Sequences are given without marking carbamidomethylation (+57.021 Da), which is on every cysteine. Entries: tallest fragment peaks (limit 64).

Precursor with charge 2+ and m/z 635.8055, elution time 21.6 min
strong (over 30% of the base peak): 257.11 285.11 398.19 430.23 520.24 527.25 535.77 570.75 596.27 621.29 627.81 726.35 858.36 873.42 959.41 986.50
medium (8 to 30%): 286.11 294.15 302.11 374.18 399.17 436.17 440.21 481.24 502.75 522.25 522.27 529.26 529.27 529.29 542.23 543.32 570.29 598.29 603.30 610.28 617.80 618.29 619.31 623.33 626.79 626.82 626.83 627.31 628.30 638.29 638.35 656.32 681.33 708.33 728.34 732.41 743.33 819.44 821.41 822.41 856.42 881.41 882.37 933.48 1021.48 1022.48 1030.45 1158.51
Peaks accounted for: 527.25 y5, 726.35 y7, 873.42 y8, 986.50 y9, 285.11 b2, 398.19 b3, 881.41 b7, 638.29 y6-NH3, 598.29 b5-H2O, 257.11 a2
Call: [Delta:H(2)C(2)]-EEIFAQHGDAK, fairly high
Modifications: an acetaldehyde adduct on the N-terminus
Calculated mass: 1269.5990 Da
Share of listed intensity explained: 28%
Bonds covered: 5 of 10
Precursor neutral mass: 1269.596 Da
Order not fixed by the main ion series: E1-E2, A5-Q6, G8-K11

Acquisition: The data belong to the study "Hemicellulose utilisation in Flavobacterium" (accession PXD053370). Sample source (organism): Flavobacterium sp. F52. Sample conditions: strain: DSM2064 (UW101); material: whole cells; medium: minimal A medium with xyloglucan. Protease: trypsin. Data acquired on Orbitrap Fusion.